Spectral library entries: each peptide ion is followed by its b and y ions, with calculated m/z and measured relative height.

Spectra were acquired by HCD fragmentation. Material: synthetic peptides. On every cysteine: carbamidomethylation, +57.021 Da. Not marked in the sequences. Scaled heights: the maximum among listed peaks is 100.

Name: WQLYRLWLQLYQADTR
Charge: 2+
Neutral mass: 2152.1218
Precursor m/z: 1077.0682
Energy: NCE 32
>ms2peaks
1. picco 175.119 int. 9 y1
2. picco 276.167 int. 100 y2
3. picco 315.145 int. 6 b2
4. picco 428.229 int. 4 b3
5. picco 747.394 int. 4 b5
6. picco 753.353 int. 4 y6
7. picco 782.427 int. 1 b11++
8. picco 866.437 int. 2 y7
9. picco 994.495 int. 4 y8
10. picco 1046.557 int. 4 b7
11. picco 1107.579 int. 4 y9
12. picco 1287.700 int. 1 b9
13. picco 1293.659 int. 4 y10
14. picco 1400.784 int. 1 b10
15. picco 1406.743 int. 3 y11
16. picco 1877.970 int. 6 b14
//

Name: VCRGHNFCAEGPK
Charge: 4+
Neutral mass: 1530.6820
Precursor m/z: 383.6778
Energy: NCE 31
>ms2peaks
1. picco 122.586 int. 1 y2++
2. picco 147.113 int. 18 y1
3. picco 151.097 int. 2 y3++
4. picco 242.115 int. 6 b6+++
5. picco 244.166 int. 34 y2
6. picco 260.106 int. 1 b2
7. picco 291.138 int. 5 b7+++
8. picco 301.187 int. 74 y3
9. picco 305.648 int. 17 b5++
10. picco 362.669 int. 100 b6++
11. picco 404.687 int. 1 y7++
12. picco 416.207 int. 2 b3
13. picco 430.230 int. 27 y4
14. picco 436.203 int. 76 b7++
15. picco 461.708 int. 3 y8++
16. picco 473.229 int. 2 b4
17. picco 478.212 int. 2 y12+++
18. picco 501.267 int. 27 y5
19. picco 516.219 int. 24 b8++
20. picco 551.737 int. 6 b9++
21. picco 610.288 int. 22 b5
22. picco 661.297 int. 5 y6
23. picco 724.331 int. 10 b6
24. picco 808.366 int. 1 y7
25. picco 871.399 int. 4 b7
//

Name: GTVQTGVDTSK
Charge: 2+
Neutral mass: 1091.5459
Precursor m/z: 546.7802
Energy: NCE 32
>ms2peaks
1. picco 147.113 int. 16 y1
2. picco 159.076 int. 16 b2
3. picco 234.145 int. 13 y2
4. picco 258.145 int. 5 b3
5. picco 335.193 int. 24 y3
6. picco 386.203 int. 5 b4
7. picco 418.211 int. 5 y8++
8. picco 450.219 int. 32 y4
9. picco 467.746 int. 5 y9++
10. picco 549.288 int. 5 y5
11. picco 606.309 int. 58 y6
12. picco 707.357 int. 100 y7
13. picco 835.416 int. 37 y8
14. picco 934.484 int. 13 y9
//

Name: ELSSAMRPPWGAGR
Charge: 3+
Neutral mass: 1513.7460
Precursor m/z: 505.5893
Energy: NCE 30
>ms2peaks
1. picco 175.119 int. 5 y1
2. picco 243.134 int. 6 b2
3. picco 360.199 int. 5 y4
4. picco 370.696 int. 8 y7++
5. picco 448.746 int. 12 y8++
6. picco 514.266 int. 38 y9++
7. picco 546.278 int. 2 y5
8. picco 549.785 int. 46 y10++
9. picco 593.301 int. 43 y11++
10. picco 636.817 int. 100 y12++
11. picco 643.331 int. 3 y6
12. picco 693.359 int. 4 y13++
13. picco 740.384 int. 13 y7
//

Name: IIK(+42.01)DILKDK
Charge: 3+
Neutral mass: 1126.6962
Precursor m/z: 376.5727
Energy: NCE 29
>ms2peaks
1. picco 147.113 int. 28 y1
2. picco 227.175 int. 9 b2
3. picco 252.163 int. 2 y4++
4. picco 262.140 int. 50 y2
5. picco 308.705 int. 6 y5++
6. picco 366.219 int. 2 y6++
7. picco 390.235 int. 47 y3
8. picco 397.281 int. 2 b3
9. picco 451.271 int. 100 y7++
10. picco 503.319 int. 39 y4
11. picco 507.813 int. 69 y8++
12. picco 512.308 int. 28 b4
13. picco 616.403 int. 33 y5
14. picco 625.392 int. 5 b5
15. picco 731.430 int. 88 y6
16. picco 901.535 int. 42 y7
//

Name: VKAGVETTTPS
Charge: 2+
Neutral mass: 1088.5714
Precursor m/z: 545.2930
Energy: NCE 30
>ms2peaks
1. picco 203.103 int. 100 y2
2. picco 228.171 int. 3 b2
3. picco 304.150 int. 5 y3
4. picco 356.229 int. 1 b4
5. picco 455.298 int. 2 b5
6. picco 584.340 int. 2 b6
7. picco 685.388 int. 2 b7
8. picco 786.436 int. 4 b8
9. picco 887.483 int. 23 b9
//

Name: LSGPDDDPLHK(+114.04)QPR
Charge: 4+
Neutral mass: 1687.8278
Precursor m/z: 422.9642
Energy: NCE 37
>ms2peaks
1. picco 175.119 int. 28 y1
2. picco 201.123 int. 17 b2
3. picco 258.145 int. 6 b3
4. picco 272.172 int. 53 y2
5. picco 321.688 int. 3 y4++
6. picco 355.198 int. 3 b4
7. picco 390.217 int. 100 y5++
8. picco 400.230 int. 44 y3
9. picco 446.759 int. 17 y6++
10. picco 470.225 int. 8 b5
11. picco 477.904 int. 11 y11+++
12. picco 495.286 int. 80 y7++
13. picco 552.799 int. 17 y8++
14. picco 585.251 int. 5 b6
15. picco 610.313 int. 17 y9++
16. picco 642.368 int. 93 y4
17. picco 667.826 int. 29 y10++
18. picco 716.352 int. 3 y11++
19. picco 779.427 int. 81 y5
20. picco 892.511 int. 19 y6
21. picco 989.564 int. 13 y7
//

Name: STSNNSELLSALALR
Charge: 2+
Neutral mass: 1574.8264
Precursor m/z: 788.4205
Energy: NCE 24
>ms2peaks
1. picco 175.119 int. 15 y1
2. picco 189.087 int. 12 b2
3. picco 276.119 int. 1 b3
4. picco 288.203 int. 20 y2
5. picco 359.240 int. 42 y3
6. picco 390.162 int. 7 b4
7. picco 472.324 int. 26 y4
8. picco 504.205 int. 17 b5
9. picco 543.361 int. 29 y5
10. picco 591.237 int. 8 b6
11. picco 630.393 int. 100 y6
12. picco 650.865 int. 5 y12++
13. picco 694.381 int. 22 y13++
14. picco 720.279 int. 7 b7
15. picco 743.477 int. 77 y7
16. picco 744.904 int. 3 y14++
17. picco 833.364 int. 9 b8
18. picco 856.561 int. 62 y8
19. picco 946.448 int. 9 b9
20. picco 985.604 int. 41 y9
21. picco 1033.480 int. 3 b10
22. picco 1072.636 int. 42 y10
23. picco 1104.517 int. 3 b11
24. picco 1186.679 int. 21 y11
25. picco 1217.601 int. 4 b12
26. picco 1288.638 int. 2 b13
27. picco 1300.722 int. 9 y12
28. picco 1387.754 int. 9 y13
29. picco 1401.722 int. 1 b14
//

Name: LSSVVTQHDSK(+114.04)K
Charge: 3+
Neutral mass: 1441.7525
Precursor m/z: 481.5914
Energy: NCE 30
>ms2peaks
1. picco 147.113 int. 20 y1
2. picco 201.123 int. 72 b2
3. picco 288.155 int. 2 b3
4. picco 364.688 int. 6 y5++
5. picco 387.224 int. 5 b4
6. picco 389.251 int. 3 y2
7. picco 428.717 int. 4 y6++
8. picco 476.283 int. 9 y3
9. picco 479.241 int. 32 y7++
10. picco 528.775 int. 59 y8++
11. picco 578.309 int. 22 y9++
12. picco 591.310 int. 14 y4
13. picco 621.826 int. 83 y10++
14. picco 665.341 int. 100 y11++
15. picco 728.369 int. 27 y5
16. picco 856.427 int. 8 y6
17. picco 957.475 int. 33 y7
18. picco 1056.543 int. 12 y8
//

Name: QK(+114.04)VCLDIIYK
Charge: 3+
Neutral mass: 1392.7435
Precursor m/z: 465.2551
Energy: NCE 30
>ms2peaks
1. picco 147.113 int. 55 y1
2. picco 235.640 int. 5 b3++
3. picco 268.676 int. 5 y4++
4. picco 310.176 int. 100 y2
5. picco 315.655 int. 9 b4++
6. picco 423.260 int. 54 y3
7. picco 429.711 int. 3 b6++
8. picco 462.747 int. 5 y7++
9. picco 470.272 int. 23 b3
10. picco 536.344 int. 41 y4
11. picco 630.303 int. 13 b4
12. picco 633.350 int. 6 y9++
13. picco 651.371 int. 82 y5
14. picco 764.455 int. 26 y6
15. picco 858.414 int. 8 b6
16. picco 924.486 int. 9 y7
17. picco 971.498 int. 3 b7
18. picco 1023.554 int. 2 y8
//

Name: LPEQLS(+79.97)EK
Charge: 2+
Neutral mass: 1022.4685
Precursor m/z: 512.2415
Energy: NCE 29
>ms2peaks
1. picco 147.113 int. 51 y1
2. picco 211.144 int. 61 b2
3. picco 276.155 int. 13 y2
4. picco 340.187 int. 8 b3
5. picco 443.154 int. 10 y3
6. picco 455.700 int. 100 y7++
7. picco 468.245 int. 22 b4
8. picco 910.392 int. 46 y7
//

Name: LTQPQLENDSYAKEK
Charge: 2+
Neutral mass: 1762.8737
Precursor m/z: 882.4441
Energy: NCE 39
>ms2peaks
1. picco 147.113 int. 41 y1
2. picco 215.139 int. 31 b2
3. picco 276.155 int. 70 y2
4. picco 343.198 int. 13 b3
5. picco 404.250 int. 100 y3
6. picco 440.250 int. 13 b4
7. picco 475.287 int. 93 y4
8. picco 638.351 int. 39 y5
9. picco 711.349 int. 22 y12++
10. picco 725.383 int. 81 y6
11. picco 840.410 int. 41 y7
12. picco 954.453 int. 54 y8
13. picco 1083.495 int. 74 y9
14. picco 1196.579 int. 72 y10
15. picco 1421.691 int. 67 y12
//